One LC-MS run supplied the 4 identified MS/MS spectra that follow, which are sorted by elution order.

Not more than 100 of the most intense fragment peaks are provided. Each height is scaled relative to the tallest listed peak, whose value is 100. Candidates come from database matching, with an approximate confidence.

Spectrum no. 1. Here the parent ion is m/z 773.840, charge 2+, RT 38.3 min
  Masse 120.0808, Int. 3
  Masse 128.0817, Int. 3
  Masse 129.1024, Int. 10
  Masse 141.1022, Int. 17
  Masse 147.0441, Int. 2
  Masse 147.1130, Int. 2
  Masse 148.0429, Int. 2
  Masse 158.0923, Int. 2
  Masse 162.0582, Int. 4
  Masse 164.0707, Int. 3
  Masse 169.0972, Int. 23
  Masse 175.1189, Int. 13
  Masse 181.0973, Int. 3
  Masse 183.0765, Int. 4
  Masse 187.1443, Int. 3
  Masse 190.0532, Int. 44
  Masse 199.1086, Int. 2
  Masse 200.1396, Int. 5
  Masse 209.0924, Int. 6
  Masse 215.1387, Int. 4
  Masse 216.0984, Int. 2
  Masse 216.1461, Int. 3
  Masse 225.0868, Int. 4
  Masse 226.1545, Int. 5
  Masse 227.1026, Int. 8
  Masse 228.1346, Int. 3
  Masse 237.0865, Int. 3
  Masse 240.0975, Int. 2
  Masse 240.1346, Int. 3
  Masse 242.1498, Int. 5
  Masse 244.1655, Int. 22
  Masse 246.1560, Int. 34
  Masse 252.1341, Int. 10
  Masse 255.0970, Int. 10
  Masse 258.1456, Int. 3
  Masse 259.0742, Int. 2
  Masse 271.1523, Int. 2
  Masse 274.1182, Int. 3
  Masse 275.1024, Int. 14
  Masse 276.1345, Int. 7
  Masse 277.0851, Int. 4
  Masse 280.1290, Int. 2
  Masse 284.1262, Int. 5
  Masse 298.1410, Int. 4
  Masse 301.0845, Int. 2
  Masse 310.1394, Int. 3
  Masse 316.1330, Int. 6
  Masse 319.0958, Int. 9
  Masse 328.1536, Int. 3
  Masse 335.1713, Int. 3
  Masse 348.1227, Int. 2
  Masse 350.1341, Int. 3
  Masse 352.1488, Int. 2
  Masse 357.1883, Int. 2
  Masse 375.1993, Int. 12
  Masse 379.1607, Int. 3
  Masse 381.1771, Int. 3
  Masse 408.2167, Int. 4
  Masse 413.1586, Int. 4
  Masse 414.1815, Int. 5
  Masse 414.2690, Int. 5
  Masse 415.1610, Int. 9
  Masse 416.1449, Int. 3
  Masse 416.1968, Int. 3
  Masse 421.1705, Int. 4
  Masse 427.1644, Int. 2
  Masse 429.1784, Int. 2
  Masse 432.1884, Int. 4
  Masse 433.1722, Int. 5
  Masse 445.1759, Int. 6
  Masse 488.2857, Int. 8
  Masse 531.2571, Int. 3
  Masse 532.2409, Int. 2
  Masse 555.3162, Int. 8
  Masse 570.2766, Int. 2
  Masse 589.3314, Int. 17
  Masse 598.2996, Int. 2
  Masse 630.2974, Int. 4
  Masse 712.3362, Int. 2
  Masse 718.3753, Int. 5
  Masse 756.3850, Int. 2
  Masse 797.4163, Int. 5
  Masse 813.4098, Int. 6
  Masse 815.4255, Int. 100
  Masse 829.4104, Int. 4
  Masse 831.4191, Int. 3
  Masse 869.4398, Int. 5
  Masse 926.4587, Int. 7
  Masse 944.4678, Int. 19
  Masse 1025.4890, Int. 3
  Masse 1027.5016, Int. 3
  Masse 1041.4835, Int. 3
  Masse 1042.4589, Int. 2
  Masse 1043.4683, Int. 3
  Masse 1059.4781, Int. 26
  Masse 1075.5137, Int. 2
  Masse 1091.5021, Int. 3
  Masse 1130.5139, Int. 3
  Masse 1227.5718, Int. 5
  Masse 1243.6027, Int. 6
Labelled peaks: 175.1189 (y1) | 246.1560 (y2) | 375.1993 (y3) | 488.2857 (y4) | 589.3314 (y5) | 718.3753 (y6) | 815.4255 (y7) | 408.2167 (y7++) | 944.4678 (y8) | 1075.5137 (y9) | 1243.6027 (y11) | 158.0923 (y1-NH3) | 357.1883 (y3-H2O) | 797.4163 (y7-H2O) | 926.4587 (y8-H2O) | 280.1290 (int(EPA-H2O)) | 298.1410 (int(EPA)) | 310.1394 (int(PET-H2O)) | 328.1536 (int(PET)) | 429.1784 (int(EPAM)) | 570.2766 (int(PETLE))
Interpretation: (carb)-MEPAMEPETLEAR
Confidence in the match: high, 90%
Matched intensity: 37%

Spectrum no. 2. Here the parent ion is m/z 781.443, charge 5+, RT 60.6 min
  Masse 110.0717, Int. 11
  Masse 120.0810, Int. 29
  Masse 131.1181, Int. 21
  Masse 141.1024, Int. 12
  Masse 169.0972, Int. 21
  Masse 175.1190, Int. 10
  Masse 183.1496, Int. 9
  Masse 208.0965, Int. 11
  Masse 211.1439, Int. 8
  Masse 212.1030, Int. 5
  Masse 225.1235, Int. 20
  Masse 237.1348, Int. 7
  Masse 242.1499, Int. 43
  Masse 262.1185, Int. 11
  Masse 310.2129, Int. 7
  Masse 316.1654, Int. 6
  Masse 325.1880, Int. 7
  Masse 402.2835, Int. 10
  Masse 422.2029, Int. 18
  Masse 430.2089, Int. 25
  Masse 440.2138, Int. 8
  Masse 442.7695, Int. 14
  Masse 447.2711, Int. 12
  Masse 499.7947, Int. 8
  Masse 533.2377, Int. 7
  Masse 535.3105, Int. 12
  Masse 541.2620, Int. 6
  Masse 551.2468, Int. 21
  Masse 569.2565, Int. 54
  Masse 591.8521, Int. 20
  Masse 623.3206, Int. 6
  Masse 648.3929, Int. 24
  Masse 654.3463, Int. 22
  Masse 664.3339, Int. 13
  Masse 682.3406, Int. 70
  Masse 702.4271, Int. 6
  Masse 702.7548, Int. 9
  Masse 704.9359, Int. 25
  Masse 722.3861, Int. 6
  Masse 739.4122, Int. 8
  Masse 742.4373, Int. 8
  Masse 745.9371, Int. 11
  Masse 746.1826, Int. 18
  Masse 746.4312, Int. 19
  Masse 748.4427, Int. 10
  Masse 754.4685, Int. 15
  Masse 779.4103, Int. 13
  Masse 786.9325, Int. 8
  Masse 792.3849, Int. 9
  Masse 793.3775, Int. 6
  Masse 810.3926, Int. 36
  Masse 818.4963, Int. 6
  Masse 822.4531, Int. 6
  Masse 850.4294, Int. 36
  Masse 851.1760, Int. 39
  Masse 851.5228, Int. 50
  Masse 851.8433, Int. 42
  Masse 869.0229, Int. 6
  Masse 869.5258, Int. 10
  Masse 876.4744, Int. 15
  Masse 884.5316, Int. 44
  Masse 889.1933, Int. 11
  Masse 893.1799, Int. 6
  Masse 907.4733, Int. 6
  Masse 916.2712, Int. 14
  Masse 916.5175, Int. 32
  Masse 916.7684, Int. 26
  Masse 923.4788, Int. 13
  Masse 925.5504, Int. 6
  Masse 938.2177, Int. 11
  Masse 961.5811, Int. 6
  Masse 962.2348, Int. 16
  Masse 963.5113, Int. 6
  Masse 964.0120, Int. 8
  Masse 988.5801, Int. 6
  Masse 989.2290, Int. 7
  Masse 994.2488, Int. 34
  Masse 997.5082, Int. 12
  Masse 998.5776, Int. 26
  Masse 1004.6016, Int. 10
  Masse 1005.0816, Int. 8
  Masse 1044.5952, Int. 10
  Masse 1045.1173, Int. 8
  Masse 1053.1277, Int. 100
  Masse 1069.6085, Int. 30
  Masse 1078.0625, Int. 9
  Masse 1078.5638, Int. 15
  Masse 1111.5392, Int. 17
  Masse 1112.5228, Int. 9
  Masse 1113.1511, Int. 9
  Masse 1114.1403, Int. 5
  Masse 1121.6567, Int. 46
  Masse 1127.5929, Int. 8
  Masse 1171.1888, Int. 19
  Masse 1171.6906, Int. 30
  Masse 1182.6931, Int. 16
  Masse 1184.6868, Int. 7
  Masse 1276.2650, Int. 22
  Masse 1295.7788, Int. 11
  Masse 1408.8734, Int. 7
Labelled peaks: 175.1190 (y1) | 402.2835 (y3) | 884.5316 (y7) | 442.7695 (y7++) | 998.5776 (y8) | 499.7947 (y8++) | 1069.6085 (y9) | 535.3105 (y9++) | 1182.6931 (y10) | 591.8521 (y10++) | 1295.7788 (y11) | 648.3929 (y11++) | 1408.8734 (y12) | 704.9359 (y12++) | 754.4685 (y13++) | 818.4963 (y14++) | 869.0229 (y15++) | 1004.6016 (y18++) | 1053.1277 (y19++) | 702.4271 (y19+++) | 1121.6567 (y20++) | 1171.1888 (y21++) | 1276.2650 (y23++) | 851.1760 (y23+++) | 889.1933 (y24+++) | 938.2177 (y25+++) | 994.2488 (y27+++) | 242.1499 (b2) | 810.3926 (b8) | 923.4788 (b9) | 1113.1511 (y20-NH3++) | 225.1235 (b2-NH3) | 664.3339 (b7-NH3) | 792.3849 (b8-H2O) | 793.3775 (b8-NH3) | 141.1024 (int(PA-CO)) | 169.0972 (int(PA)) | 183.1496 (int(LP-CO)) | 211.1439 (int(LP)) | 212.1030 (int(NP)) | 237.1348 (int(VH)) | 262.1185 (int(FN)) | 310.2129 (int(PIV)) | 316.1654 (int(PAF)) | 325.1880 (int(NPI)) | 430.2089 (int(PAFN)) | 440.2138 (int(PPSGT)) | 447.2711 (int(PIVH)) | 569.2565 (int(PPSGTE)) | 110.0717 (imm. H) | 120.0810 (imm. F) | 869.5258 (y15++ isotope) | 1171.6906 (y21++ isotope)
Interpretation: LQPPSGTELPAFNPIVHPSAITQVLLLANPQKEKVR
Confidence in the match: very high, 99%
Matched intensity: 59%

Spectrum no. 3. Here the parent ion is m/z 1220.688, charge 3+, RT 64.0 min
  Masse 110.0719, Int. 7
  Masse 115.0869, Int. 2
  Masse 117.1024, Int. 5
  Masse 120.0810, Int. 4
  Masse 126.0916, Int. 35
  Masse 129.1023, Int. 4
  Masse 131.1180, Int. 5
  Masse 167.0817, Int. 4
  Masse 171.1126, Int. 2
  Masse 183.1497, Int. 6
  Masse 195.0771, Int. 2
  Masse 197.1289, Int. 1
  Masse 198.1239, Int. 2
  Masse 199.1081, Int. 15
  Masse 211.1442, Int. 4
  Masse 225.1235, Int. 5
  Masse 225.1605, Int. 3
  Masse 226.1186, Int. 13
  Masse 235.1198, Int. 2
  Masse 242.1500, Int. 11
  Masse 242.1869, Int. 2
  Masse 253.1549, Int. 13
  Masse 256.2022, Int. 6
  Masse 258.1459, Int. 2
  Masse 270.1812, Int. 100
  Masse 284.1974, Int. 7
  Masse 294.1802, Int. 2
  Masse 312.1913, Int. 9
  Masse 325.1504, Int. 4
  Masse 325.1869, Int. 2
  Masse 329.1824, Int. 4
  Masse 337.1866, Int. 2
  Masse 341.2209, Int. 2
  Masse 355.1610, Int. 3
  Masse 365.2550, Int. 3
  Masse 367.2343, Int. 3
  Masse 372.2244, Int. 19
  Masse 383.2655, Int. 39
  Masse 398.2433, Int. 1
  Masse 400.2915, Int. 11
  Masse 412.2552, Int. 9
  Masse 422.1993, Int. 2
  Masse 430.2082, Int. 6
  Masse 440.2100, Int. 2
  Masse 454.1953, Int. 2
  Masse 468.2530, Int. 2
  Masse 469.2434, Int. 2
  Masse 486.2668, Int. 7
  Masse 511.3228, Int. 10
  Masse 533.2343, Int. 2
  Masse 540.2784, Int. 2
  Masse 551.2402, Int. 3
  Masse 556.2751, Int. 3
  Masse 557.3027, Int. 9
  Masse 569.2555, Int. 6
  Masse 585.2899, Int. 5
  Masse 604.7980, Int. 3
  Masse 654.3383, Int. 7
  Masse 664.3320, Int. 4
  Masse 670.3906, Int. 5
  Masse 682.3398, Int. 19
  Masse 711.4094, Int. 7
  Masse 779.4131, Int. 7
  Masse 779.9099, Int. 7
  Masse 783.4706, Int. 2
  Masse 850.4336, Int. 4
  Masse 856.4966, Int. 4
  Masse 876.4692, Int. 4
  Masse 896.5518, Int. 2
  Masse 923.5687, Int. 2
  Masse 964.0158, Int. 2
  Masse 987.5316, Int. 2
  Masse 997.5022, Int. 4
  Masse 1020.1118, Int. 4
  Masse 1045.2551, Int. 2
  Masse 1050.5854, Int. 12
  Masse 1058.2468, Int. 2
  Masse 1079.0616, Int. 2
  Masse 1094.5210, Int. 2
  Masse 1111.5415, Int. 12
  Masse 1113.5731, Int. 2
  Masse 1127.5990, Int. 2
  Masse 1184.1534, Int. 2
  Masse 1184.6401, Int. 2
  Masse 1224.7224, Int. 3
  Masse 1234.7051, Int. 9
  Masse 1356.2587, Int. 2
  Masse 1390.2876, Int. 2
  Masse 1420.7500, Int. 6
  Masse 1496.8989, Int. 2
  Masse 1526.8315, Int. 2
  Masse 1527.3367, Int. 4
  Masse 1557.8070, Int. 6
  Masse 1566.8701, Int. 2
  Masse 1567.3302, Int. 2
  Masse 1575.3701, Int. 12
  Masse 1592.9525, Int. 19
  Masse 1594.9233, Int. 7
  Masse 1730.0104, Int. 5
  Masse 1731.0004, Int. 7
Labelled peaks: 372.2244 (y3) | 486.2668 (y4) | 557.3027 (y5) | 670.3906 (y6) | 783.4706 (y7) | 896.5518 (y8) | 1224.7224 (y11) | 1592.9525 (y15) | 1730.0104 (y16) | 1020.1118 (y19++) | 1234.7051 (y23++) | 1526.8315 (y29++) | 1575.3701 (y30++) | 270.1812 (b2) | 383.2655 (b3) | 511.3228 (b4) | 129.1023 (y1-H2O) | 258.1459 (y2-NH3) | 468.2530 (y4-H2O) | 469.2434 (y4-NH3) | 235.1198 (y4-NH3++) | 540.2784 (y5-NH3) | 856.4966 (y16-H2O++) | 1566.8701 (y30-NH3++) | 253.1549 (b2-NH3) | 365.2550 (b3-H2O) | 242.1869 (a2) | 183.1497 (int(LP-CO)) | 198.1239 (int(QP-CO)) | 211.1442 (int(LP)) | 226.1186 (int(QP)) | 242.1500 (int(LQ)) | 325.1869 (int(NPI)) | 329.1824 (int(TQV)) | 341.2209 (int(QVL)) | 412.2552 (int(LLAN)) | 430.2082 (int(PAFN)) | 569.2555 (int(PPSGTE)) | 585.2899 (int(PSGTEL)) | 110.0719 (imm. H) | 120.0810 (imm. F) | 1527.3367 (y29++ isotope) | 1731.0004 (y16 isotope)
Interpretation: (ac)-VKLQPPSGTELPAFNPIVHPSAITQVLLLANPQK
Confidence in the match: high, 90%
Matched intensity: 57%

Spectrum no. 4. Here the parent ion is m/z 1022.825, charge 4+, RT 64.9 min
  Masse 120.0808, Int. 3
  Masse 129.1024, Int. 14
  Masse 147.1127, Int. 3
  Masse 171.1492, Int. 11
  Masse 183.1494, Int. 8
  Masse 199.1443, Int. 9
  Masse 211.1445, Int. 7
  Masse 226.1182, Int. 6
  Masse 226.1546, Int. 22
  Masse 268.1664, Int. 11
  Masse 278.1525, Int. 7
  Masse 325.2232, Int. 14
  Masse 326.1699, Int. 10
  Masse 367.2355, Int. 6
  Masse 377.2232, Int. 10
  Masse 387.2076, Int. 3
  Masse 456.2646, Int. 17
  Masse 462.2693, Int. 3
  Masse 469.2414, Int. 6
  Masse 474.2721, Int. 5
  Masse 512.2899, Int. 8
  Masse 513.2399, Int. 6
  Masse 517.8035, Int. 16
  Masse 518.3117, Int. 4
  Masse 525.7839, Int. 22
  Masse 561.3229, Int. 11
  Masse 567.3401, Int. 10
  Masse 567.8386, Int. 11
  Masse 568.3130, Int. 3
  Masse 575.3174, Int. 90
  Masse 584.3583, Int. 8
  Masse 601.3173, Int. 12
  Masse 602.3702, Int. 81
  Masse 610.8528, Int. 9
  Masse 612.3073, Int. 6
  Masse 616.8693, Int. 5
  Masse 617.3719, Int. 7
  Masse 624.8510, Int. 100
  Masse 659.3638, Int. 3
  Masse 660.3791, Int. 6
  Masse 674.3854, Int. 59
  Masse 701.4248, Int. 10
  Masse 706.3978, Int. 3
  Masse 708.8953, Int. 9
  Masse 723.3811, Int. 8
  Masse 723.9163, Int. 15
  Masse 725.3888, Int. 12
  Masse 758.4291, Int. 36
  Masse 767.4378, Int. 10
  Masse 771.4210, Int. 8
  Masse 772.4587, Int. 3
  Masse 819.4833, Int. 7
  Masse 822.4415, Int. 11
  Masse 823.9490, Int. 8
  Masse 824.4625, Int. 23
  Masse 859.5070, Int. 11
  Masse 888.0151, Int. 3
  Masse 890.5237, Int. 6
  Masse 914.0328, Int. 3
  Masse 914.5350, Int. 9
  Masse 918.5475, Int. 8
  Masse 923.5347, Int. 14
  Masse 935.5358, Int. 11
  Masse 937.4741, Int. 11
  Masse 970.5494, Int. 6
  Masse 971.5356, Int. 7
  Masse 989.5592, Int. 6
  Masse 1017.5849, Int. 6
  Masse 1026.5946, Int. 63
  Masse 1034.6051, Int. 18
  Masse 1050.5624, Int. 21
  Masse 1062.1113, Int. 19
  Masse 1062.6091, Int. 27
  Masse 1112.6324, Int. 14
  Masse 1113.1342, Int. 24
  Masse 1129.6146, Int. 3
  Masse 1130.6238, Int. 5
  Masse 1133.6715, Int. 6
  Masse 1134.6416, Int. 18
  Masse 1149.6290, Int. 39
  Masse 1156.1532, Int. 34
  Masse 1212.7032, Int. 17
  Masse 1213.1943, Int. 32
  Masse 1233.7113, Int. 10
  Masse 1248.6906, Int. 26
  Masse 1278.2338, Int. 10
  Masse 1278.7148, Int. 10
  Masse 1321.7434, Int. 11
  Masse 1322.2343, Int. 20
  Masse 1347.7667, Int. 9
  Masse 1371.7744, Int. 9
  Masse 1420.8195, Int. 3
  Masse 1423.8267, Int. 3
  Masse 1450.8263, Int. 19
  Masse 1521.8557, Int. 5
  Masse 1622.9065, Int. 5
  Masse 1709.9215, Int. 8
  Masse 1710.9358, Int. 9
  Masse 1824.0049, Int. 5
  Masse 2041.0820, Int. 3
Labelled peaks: 147.1127 (y1) | 278.1525 (y2) | 377.2232 (y3) | 602.3702 (y5) | 859.5070 (y8) | 1134.6416 (y10) | 1233.7113 (y11) | 914.0328 (y16++) | 1026.5946 (y18++) | 1062.1113 (y19++) | 1112.6324 (y20++) | 1156.1532 (y21++) | 1212.7032 (y22++) | 1278.2338 (y23++) | 1321.7434 (y24++) | 1420.8195 (y26++) | 326.1699 (b3) | 723.3811 (b7) | 937.4741 (b9) | 469.2414 (b9++) | 1050.5624 (b10) | 525.7839 (b10++) | 1149.6290 (b11) | 575.3174 (b11++) | 1248.6906 (b12) | 624.8510 (b12++) | 1347.7667 (b13) | 674.3854 (b13++) | 723.9163 (b14++) | 767.4378 (b15++) | 1371.7744 (b26++) | 129.1024 (y1-H2O) | 970.5494 (y9-NH3) | 1017.5849 (y18-H2O++) | 758.4291 (b15-H2O++) | 823.9490 (b16-H2O++) | 171.1492 (int(VV-CO)) | 183.1494 (int(PL-CO)) | 199.1443 (int(VV)) | 211.1445 (int(PL)) | 226.1182 (int(PQ)) | 226.1546 (int(PK)) | 268.1664 (int(LPG)) | 325.2232 (int(VPK)) | 456.2646 (int(PKVM)) | 474.2721 (int(NIVF)) | 513.2399 (int(PGRSD)) | 612.3073 (int(PGRSDV)) | 706.3978 (int(PQPIRN)) | 120.0808 (imm. F) | 1062.6091 (y19++ isotope) | 1113.1342 (y20++ isotope) | 1213.1943 (y22++ isotope) | 1322.2343 (y24++ isotope)
Interpretation: DPLPGRSDVLVVVVSMLSTAPQPIRNIVFQSAVPKVMK
Confidence in the match: very high, 98%
Matched intensity: 74%

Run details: Sampled organism(s): Homo sapiens. Digestion protease: trypsin. Peptides were fragmented with HCD.